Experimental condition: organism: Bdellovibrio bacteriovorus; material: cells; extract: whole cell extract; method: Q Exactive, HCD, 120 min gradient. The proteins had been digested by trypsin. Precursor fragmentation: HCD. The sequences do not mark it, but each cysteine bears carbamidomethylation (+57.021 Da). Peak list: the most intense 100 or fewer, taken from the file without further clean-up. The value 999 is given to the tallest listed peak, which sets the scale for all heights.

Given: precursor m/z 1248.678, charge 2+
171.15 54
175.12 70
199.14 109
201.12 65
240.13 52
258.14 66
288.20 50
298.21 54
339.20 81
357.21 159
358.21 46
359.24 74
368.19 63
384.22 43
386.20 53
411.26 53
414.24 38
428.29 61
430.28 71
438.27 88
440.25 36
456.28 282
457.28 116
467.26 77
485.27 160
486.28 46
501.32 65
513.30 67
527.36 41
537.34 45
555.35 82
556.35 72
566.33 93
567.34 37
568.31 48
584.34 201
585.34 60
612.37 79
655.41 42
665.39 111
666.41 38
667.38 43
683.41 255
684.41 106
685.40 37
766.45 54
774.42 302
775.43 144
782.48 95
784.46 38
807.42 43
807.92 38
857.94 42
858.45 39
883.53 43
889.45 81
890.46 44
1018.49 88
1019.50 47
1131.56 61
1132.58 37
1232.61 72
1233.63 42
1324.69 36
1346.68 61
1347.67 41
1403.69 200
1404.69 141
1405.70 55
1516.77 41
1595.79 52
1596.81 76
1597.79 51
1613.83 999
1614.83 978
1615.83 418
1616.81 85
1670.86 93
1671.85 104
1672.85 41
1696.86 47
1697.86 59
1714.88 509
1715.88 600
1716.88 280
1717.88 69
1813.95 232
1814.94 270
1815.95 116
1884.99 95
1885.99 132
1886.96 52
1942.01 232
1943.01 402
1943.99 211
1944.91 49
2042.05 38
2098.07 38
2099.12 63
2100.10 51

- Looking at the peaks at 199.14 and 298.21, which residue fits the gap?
  Observed difference: 99.07. Matching residue: valine (V). Residue mass: 99.07.

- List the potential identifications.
  VVVTGVGAVTPLGNTIEDSWAAAIR
Probability correct: 0.99

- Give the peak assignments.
  171.15 (a2), 175.12 (y1), 199.14 (b2), 201.12 (int VT), 240.13 (int VTG-H2O), 258.14 (int VTG), 288.20 (y2), 298.21 (b3), 357.21 (int VVTG), 359.24 (y3), 386.20 (int LGNT), 411.26 (int VTPL), 430.28 (y4), 438.27 (b5-H2O), 456.28 (b5), 501.32 (y5), 527.36 (a6), 537.34 (b6-H2O), 555.35 (b6), 612.37 (b7), 655.41 (a8), 665.39 (b8-H2O), 683.41 (b8), 684.41 (b8 isotope), 774.42 (y7), 775.43 (y7 isotope), 782.48 (b9), 807.42 (y15²⁺), 807.92 (y15²⁺ isotope), 857.94 (y16²⁺), 858.45 (y16²⁺ isotope), 883.53 (b10), 889.45 (y8), 1018.49 (y9), 1019.50 (y9 isotope), 1232.61 (y11), 1346.68 (y12), 1347.67 (y12 isotope), 1403.69 (y13), 1404.69 (y13 isotope), 1405.70 (y13 2nd isotope), 1516.77 (y14), 1596.81 (y15-NH3), 1613.83 (y15), 1614.83 (y15 isotope), 1615.83 (y15 2nd isotope), 1696.86 (y16-H2O), 1697.86 (y16-NH3), 1714.88 (y16), 1715.88 (y16 isotope), 1716.88 (y16 2nd isotope), 1717.88 (y16 3rd isotope), 1813.95 (y17), 1814.94 (y17 isotope), 1815.95 (y17 2nd isotope), 1884.99 (y18), 1885.99 (y18 isotope), 1942.01 (y19), 1943.01 (y19 isotope), 2098.07 (y21)

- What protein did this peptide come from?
  3-oxoacyl-[acyl-carrier-protein] synthase 2 (fabF, Q6MLJ9, Bdellovibrio bacteriovorus), residues 15 to 39.

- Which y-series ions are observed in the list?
  y1, y2, y3, y4, y5, y7, y8, y9, y11, y12, y13, y14, y15, y16, y17, y18, y19 and y21.

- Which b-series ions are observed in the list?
  b2, b3, b5, b6, b7, b8, b9 and b10.

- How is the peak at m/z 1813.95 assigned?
  m/z 1813.95 corresponds to y17, i.e. the last 17 residues (VTPLGNTIEDSWAAAIR), charge 1+.